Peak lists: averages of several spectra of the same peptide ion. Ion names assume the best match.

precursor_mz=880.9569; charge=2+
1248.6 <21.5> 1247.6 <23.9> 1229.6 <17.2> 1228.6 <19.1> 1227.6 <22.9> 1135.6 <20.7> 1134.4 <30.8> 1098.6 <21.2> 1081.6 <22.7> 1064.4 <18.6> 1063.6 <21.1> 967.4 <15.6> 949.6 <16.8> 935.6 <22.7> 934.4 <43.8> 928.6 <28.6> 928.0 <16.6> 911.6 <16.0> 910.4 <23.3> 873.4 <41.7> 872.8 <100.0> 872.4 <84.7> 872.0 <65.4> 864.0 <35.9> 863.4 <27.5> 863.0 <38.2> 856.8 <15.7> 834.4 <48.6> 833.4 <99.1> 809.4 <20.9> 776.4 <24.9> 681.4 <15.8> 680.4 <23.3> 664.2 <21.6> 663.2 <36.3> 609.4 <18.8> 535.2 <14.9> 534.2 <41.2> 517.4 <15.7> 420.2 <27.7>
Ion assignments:
m/z 420.2: y3
m/z 534.2: y4
m/z 663.2: y5
m/z 776.4: y6
m/z 833.4: y7
m/z 934.4: y8
m/z 1063.6: y9
m/z 1134.4: y10
m/z 1247.6: y11
m/z 928.6: b9
m/z 1098.6: b11
m/z 1227.6: b12
m/z 609.4: b6-H2O
m/z 680.4: b7-H2O
m/z 809.4: b8-H2O
m/z 910.4: b9-H2O
m/z 967.4: b10-H2O
m/z 872.4: precursor-H2O++
m/z 872.8: precursor-NH3++
m/z 535.2: y4 iso1
m/z 834.4: y7 iso1
m/z 911.6: b9-H2O iso1
m/z 935.6: y8 iso1
m/z 1135.6: y10 iso1
m/z 1228.6: b12 iso1
m/z 1248.6: y11 iso1
Peptide matches:
1. ESLAILAETGLENSWK | 0.99
Theoretical neutral mass: 1759.8992 Da
Intensity explained: 70%

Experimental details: Sample source (organism): Danio rerio. The method of fragmentation was CID. Fragment masses are of low resolution, good to about 0.5 m/z.